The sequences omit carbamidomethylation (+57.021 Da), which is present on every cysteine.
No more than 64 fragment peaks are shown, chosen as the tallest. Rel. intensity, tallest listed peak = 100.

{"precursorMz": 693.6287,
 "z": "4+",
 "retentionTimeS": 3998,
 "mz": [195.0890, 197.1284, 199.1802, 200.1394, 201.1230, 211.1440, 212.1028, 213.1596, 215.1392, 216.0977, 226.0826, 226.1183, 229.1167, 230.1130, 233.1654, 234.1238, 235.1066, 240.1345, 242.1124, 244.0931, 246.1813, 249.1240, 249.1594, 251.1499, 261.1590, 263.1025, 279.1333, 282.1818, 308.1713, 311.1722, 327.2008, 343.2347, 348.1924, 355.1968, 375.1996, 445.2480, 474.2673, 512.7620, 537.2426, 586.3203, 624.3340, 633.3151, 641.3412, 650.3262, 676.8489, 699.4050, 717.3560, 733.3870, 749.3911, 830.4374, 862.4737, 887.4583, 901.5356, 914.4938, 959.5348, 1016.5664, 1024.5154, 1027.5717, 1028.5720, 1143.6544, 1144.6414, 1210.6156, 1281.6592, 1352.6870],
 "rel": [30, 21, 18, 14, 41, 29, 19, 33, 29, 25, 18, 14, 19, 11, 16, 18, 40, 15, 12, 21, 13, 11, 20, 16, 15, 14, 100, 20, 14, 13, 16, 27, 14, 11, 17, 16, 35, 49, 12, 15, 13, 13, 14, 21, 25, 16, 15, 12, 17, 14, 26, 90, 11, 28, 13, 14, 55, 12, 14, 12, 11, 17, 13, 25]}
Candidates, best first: {"VLENVGHLPLAYIAASVHGLQDVAER": "near certain, 99%"}
Mods: none
Calculated monoisotopic mass: 2770.4766 Da
Precursor mass error: +3.3 ppm
Intensity explained: 41%
Bond coverage: 15 of 25
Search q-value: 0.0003
Observed mass: 2770.486 Da
Fragment annotation:
375.1996,y3
474.2673,y4
717.3560,y6
830.4374,y7
887.4583,y8
1024.5154,y9
512.7620,y9^2+
1210.6156,y11
1281.6592,y12
641.3412,y12^2+
1352.6870,y13
676.8489,y13^2+
733.3870,y14^2+
213.1596,b2
749.3911,b7
862.4737,b8
959.5348,b9
1143.6544,b11
212.1028,internal AAS-H2O
230.1130,internal AAS
282.1818,internal PLA
308.1713,internal GHL
348.1924,internal LAY
445.2480,internal PLAY

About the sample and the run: Proteolysis was carried out with trypsin. The technique used to fragment the peptides was HCD.